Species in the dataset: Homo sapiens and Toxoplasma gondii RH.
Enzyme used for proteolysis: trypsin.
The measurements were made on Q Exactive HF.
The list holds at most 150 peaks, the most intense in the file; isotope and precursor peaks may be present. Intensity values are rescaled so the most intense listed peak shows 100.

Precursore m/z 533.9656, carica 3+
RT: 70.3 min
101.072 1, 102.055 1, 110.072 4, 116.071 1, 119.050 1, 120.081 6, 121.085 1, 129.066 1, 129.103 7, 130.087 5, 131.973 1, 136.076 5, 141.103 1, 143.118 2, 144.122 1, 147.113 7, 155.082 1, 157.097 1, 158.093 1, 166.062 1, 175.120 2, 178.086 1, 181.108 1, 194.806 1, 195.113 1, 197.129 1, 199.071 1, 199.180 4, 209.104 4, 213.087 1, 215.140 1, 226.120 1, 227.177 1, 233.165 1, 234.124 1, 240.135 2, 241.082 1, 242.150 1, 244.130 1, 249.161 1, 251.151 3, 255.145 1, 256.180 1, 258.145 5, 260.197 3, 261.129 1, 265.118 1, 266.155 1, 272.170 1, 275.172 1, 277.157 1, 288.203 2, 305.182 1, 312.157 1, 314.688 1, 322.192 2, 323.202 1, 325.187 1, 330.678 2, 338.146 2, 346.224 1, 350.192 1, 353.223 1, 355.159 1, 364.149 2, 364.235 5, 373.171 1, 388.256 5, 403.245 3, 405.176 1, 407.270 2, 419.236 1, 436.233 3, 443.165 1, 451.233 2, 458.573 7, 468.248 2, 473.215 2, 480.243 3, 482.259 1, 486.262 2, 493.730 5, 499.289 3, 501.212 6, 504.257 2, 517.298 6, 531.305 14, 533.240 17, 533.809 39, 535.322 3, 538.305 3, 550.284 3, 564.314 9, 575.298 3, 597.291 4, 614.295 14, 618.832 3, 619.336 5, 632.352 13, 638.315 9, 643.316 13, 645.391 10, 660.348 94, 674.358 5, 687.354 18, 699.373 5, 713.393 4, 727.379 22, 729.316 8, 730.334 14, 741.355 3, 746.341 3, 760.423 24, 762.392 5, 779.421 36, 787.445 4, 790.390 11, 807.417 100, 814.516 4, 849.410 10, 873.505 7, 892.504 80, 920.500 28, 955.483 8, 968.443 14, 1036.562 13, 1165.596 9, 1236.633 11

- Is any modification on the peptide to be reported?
  Nope.

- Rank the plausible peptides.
    LLHAEYLDKELQK, 99%

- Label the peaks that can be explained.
  y1 147.113
y2 275.172
y3 388.256
y4 517.298
y5 645.391
y5²⁺ 323.202
y6 760.423
y7 873.505
y8 1036.562
y9 1165.596
y10 1236.633
y10²⁺ 618.832
y11²⁺ 687.354
y11³⁺ 458.573
b2 227.177
b3 364.235
b5 564.314
b6 727.379
b8 955.483
y1-H2O 129.103
y1-NH3 130.087
y2-NH3 258.145
y4-H2O 499.289
y5-NH3²⁺ 314.688
b3-H2O 346.224
a2 199.180
int. HAE 338.146
int. DKE-H2O 355.159
int. AEY 364.149
int. DKE 373.171
int. LHAE 451.233
int. HAEY 501.212
imm(Q) 101.072
imm(E) 102.055
imm(H) 110.072
imm(Y) 136.076
Probably mixed in: RVFQEFIK/2 at m/z 533.81, with b2 256.180, y2 260.197, b3 403.245, b4 531.305, b5 660.348, b6 807.417, b7 920.500